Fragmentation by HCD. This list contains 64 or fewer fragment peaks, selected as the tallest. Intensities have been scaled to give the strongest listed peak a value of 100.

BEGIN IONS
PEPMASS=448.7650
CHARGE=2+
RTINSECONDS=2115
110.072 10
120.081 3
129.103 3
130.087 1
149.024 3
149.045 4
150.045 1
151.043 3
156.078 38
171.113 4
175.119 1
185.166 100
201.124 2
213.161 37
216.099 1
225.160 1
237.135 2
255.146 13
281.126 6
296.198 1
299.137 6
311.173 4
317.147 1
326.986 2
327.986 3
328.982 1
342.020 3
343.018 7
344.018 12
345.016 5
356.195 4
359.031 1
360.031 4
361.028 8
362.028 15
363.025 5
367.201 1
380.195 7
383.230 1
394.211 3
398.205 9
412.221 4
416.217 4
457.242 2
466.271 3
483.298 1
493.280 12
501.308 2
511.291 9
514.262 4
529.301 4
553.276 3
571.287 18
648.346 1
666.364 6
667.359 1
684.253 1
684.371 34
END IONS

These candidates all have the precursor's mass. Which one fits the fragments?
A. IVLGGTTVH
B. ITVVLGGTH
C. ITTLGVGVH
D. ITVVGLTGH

It's A: IVLGGTTVH.

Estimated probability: 0.99
Peak labels: {"110.072": "Imm-H", "156.078": "y1", "171.113": "internal LG", "185.166": "a2", "201.124": "internal TV", "213.161": "b2", "216.099": "internal GGT", "237.135": "y2-H2O", "255.146": "y2", "317.147": "internal GGTT", "356.195": "y3", "457.242": "y4", "514.262": "y5", "553.276": "y6-H2O", "571.287": "y6", "666.364": "y7-H2O", "684.371": "y7"}